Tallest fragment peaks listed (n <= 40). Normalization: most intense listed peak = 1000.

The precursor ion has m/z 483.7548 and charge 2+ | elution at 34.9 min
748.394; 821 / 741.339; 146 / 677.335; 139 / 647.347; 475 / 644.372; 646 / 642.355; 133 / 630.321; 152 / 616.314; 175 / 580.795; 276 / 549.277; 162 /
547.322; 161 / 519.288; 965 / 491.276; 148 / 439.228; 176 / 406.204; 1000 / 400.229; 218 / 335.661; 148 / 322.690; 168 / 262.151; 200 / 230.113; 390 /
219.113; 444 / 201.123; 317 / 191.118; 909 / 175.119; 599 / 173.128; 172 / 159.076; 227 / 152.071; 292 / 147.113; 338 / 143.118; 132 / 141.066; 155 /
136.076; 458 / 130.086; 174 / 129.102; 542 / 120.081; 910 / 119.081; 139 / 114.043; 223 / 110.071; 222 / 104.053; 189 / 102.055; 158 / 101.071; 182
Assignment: AFTQLGSSR, probability 0.99
Mods: none
Formula: C41H67N13O14
Precursor mass error: +2.1 ppm
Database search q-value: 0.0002
Observed mass: 965.495 Da
Assigned peaks: 101.071 Q immonium | 120.081 F immonium | 175.119 y1 | 191.118 a2 | 219.113 b2 | 230.113 internal-TQ | 262.151 y2 | 406.204 y4 | 439.228 y8-H2O++ | 519.288 y5 | 630.321 y6-NH3 | 647.347 y6 | 748.394 y7

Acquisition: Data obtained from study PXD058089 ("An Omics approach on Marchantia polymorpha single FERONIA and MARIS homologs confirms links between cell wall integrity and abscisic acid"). The biological material was derived from Marchantia polymorpha. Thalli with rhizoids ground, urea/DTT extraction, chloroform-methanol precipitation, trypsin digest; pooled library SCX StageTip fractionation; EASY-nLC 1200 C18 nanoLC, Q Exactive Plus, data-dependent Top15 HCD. The sample: run type: fraction series; material: thallus with rhizoids; pooled conditions: Tak-1, Tak-2, Mpfer-1, Mpmri-1; extract: strong cation exchange fractionation; fraction: SCX fraction 7. Enzyme used for proteolysis: trypsin. Mass spectrometer Q Exactive Plus, fragmentation HCD.